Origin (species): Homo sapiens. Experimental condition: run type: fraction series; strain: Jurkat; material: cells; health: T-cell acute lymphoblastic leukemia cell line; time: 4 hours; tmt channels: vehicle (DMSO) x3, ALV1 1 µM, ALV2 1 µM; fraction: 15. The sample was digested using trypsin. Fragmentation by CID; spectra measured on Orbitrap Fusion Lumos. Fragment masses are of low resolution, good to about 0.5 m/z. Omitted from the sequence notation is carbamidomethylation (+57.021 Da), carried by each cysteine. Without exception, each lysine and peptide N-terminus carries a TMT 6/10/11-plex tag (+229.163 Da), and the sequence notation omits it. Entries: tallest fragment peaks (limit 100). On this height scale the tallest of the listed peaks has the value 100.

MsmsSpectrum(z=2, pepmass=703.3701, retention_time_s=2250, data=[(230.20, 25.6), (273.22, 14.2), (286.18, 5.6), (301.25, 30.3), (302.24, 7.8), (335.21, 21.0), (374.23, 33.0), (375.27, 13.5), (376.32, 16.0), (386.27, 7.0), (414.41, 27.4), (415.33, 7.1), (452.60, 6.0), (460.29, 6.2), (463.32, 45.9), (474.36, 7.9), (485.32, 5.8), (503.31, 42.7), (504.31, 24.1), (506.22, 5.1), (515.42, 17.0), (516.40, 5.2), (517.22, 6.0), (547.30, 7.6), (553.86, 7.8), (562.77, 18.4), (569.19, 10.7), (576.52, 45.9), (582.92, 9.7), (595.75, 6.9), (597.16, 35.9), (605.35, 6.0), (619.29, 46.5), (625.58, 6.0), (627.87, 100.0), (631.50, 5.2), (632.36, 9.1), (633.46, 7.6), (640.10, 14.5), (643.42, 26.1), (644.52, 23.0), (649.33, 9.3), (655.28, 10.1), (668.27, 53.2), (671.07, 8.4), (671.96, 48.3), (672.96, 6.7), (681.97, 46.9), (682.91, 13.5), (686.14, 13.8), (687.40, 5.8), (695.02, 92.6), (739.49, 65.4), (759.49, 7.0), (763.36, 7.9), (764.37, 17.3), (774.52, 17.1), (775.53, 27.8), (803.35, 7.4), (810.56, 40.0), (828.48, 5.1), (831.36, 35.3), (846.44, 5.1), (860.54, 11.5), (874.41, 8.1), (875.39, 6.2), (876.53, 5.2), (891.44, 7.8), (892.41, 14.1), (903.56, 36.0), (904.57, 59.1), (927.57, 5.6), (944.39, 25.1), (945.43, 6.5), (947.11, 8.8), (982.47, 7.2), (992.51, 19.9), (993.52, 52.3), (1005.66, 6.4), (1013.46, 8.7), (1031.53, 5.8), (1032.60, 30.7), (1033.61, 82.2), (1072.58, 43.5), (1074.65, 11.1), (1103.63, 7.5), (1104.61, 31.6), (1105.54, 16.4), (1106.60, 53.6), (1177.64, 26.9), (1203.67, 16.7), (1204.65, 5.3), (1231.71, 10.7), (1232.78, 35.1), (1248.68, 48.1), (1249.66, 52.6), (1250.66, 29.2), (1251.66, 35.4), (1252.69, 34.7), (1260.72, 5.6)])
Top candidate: ALTQMEEAQR (0.99)
PTMs: only the fixed ones | Calculated monoisotopic mass: 1404.7234 Da | Intensity explained: 18% | Backbone bonds with an ion: 9 of 9 | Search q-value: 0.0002 | Precursor neutral mass: 1404.726 Da | Residues whose order the peaks leave open: none
What each peak is:
503.31	y4
903.56	b6
374.23	y3
1032.60	b7
301.25	b1
414.41	b2
643.42	b4
992.51	y8
774.52	b5
515.42	b3
1203.67	a9
273.22	a1
1231.71	b9
632.36	y5
874.41	y7-NH3
763.36	y6
891.44	y7
1103.63	b8
415.33	b2 M+1
386.27	a2
625.58	b4-H2O
485.32	y4-H2O
286.18	y2-NH3
516.40	b3 M+1